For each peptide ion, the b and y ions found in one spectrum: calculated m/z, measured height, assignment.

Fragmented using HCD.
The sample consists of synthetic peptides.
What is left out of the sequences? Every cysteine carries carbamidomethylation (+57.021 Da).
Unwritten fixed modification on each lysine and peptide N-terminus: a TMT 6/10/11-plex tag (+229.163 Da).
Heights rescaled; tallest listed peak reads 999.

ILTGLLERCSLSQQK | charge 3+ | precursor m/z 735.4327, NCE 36
343.254,661 b1
376.276,799 y1
456.338,353 b2
504.334,584 y2
557.386,108 b3
563.363,154 b8 2+
614.407,230 b4
618.340,323 y8 2+
632.393,154 y3
643.379,46 b9 2+
682.861,61 y9 2+
719.425,599 y4
727.492,415 b5
739.403,123 y10 2+
743.437,77 b11 2+
786.953,92 b12 2+
795.945,61 y11 2+
824.456,261 y12 2+
832.509,138 y5
840.576,292 b6
874.980,476 y13 2+
919.541,154 y6
931.522,999 y14 2+
969.618,246 b7
1079.572,215 y7

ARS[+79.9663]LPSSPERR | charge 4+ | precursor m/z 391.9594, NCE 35
166.114,310 y2 2+
175.119,659 y1
229.158,519 b2 2+
230.635,10 y3 2+
276.816,70 y7 3+
279.161,130 y4 2+
301.207,100 b1
312.657,270 b3 2+
322.677,110 y5 2+
331.220,90 y2
366.193,210 y6 2+
369.199,20 b4 2+
414.720,999 y7 2+
457.308,30 b2
461.241,20 b6 2+
471.262,180 y8 2+
557.315,60 y4
644.347,130 y5
731.379,40 y6

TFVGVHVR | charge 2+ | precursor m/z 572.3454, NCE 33
175.119,999 y1
274.187,90 y2
331.218,260 b1
411.246,70 y3
435.755,579 b6 2+
478.286,150 b2
485.290,210 b7 2+
567.336,200 y5
577.355,120 b3
634.376,200 b4
666.405,130 y6
733.445,529 b5
813.473,290 y7
870.503,320 b6
969.572,200 b7

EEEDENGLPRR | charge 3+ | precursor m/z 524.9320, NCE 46
175.119,999 y1
214.640,170 y3 2+
271.182,90 y4 2+
299.693,170 y5 2+
331.220,210 y2
356.714,170 y6 2+
359.213,390 b1
421.236,210 y7 2+
428.273,220 y3
478.749,30 y8 2+
488.255,559 b2
541.357,10 y4
543.270,30 y9 2+
598.378,70 y5
607.792,20 y10 2+
617.298,400 b3
699.839,30 b10 2+
712.421,40 y6
732.325,969 b4
841.464,10 y7
861.368,270 b5
975.410,110 b6
1032.432,120 b7
1145.516,10 b8
1242.569,20 b9

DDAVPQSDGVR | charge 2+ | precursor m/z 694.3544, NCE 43
175.119,390 y1
274.187,20 y2
331.167,30 y6 2+
331.209,999 y3
345.197,150 b1
446.236,20 y4
460.224,659 b2
531.261,669 b3
533.268,30 y5
630.330,569 b4
661.326,10 y6
758.379,220 y7
855.441,30 b6
857.448,30 y8
928.485,190 y9
1043.512,80 y10
1057.500,30 b8
1114.521,20 b9

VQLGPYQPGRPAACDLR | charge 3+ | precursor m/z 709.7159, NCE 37
175.119,190 y1
288.203,999 y2
329.239,140 b1
403.230,10 y3
457.297,200 b2
556.785,20 y10 2+
570.381,90 b3
627.403,240 b4
634.298,20 y5
663.380,60 b10 2+
705.335,10 y6
750.872,20 y13 2+
779.383,60 y14 2+
782.943,10 b13 2+
802.388,160 y7
835.925,30 y15 2+
862.959,20 b14 2+
887.519,70 b6
899.954,70 y16 2+
920.472,480 b15 2+
977.014,20 b16 2+
1015.577,70 b7

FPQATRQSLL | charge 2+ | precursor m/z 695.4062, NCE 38
132.102,20 y1
245.186,50 y2
377.239,999 b1
465.772,160 b6 2+
474.291,40 b2
507.291,50 y9 2+
529.801,40 b7 2+
573.317,120 b8 2+
602.350,140 b3
616.378,110 y5
629.859,100 b9 2+
673.387,190 b4
717.425,40 y6
774.435,90 b5
788.462,70 y7
916.521,50 y8
1013.574,839 y9